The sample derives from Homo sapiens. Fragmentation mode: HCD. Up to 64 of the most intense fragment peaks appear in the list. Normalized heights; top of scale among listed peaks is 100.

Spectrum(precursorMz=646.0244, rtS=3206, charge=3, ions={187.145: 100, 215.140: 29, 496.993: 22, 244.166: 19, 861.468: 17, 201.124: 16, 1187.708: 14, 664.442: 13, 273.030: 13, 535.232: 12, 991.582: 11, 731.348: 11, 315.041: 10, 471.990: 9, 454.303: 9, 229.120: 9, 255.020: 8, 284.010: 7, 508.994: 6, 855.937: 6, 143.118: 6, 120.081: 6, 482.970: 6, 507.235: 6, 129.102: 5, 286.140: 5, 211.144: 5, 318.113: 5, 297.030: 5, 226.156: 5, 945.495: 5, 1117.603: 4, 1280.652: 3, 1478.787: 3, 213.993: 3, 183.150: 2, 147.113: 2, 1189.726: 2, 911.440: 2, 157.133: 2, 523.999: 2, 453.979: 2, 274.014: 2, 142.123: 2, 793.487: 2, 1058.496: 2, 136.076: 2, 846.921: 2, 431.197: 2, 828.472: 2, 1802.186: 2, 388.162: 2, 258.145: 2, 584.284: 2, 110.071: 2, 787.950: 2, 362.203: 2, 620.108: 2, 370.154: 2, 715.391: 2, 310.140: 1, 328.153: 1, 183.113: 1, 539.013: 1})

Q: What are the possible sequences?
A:
- TLFSYHPVPTEPLPIPK, 99%

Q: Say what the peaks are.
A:
m/z 110.071: imm. H
m/z 120.081: imm. F
m/z 129.102: y1-H2O
m/z 136.076: imm. Y
m/z 147.113: y1
m/z 183.150: internal PL-CO
m/z 187.145: a2
m/z 211.144: internal PL
m/z 215.140: b2
m/z 226.156: y2-H2O
m/z 244.166: y2
m/z 310.140: internal PTE-H2O
m/z 328.153: internal PTE
m/z 362.203: b3
m/z 370.154: internal SYH-H2O
m/z 388.162: internal SYH
m/z 454.303: y4
m/z 535.232: internal FSYH
m/z 664.442: y6
m/z 731.348: b6-H2O
m/z 793.487: y7
m/z 861.468: y15^2+
m/z 945.495: b8
m/z 991.582: y9
m/z 1187.708: y11

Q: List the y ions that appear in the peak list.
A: y1, y2, y4, y6, y7, y9, y11 and y15.

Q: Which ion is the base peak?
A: What appears at m/z 187.145 is a2, namely the first 2 residues (TL), charge 1+, minus CO.

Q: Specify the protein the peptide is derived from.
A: Anaphase-promoting complex subunit 1 (ANAPC1, Q9H1A4), residues 1088 to 1104.

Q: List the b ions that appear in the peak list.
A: b2, b3 and b8.